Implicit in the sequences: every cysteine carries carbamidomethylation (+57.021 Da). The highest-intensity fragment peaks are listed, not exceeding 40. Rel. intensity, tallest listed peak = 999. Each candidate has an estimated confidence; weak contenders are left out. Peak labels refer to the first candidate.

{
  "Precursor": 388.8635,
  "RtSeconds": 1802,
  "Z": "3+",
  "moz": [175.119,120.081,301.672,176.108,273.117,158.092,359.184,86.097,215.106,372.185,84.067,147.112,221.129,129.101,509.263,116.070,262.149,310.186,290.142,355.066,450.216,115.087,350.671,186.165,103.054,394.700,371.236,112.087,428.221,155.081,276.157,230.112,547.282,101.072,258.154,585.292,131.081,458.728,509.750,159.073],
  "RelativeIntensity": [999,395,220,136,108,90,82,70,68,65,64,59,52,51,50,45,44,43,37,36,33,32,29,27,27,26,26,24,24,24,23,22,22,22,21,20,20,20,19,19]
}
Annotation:
  101.072 immonium Q
  112.087 immonium R-17
  120.081 immonium F
  158.092 y1-17
  175.119 y1
  221.129 a2
  230.112 TQ internal
  273.117 y2-17
  290.142 y2
  301.672 y5^2
  350.671 y6-17^2
  359.184 y6^2
  372.185 y3-17
  394.700 y7^2
  428.221 DGRV internal
  450.216 y8-17^2
  458.728 y8^2
  509.263 y9^2
Ranking:
  FTQADGRVDR - 99%
Mods: none; Formula: C48H77N17O17; Bonds covered: 7 of 9; From protein: Large ribosomal subunit protein bL31B (rpmE2, P66200); Location: 63-72; Taxon: Streptococcus pneumoniae; Measured neutral mass: 1163.569 Da; Order not shown by the fragments: G6-V8

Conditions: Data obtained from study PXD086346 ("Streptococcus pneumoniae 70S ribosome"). Source organism: Streptococcus pneumoniae TIGR4. The digestion used trypsin. The mass spectrometer was Q Exactive HF.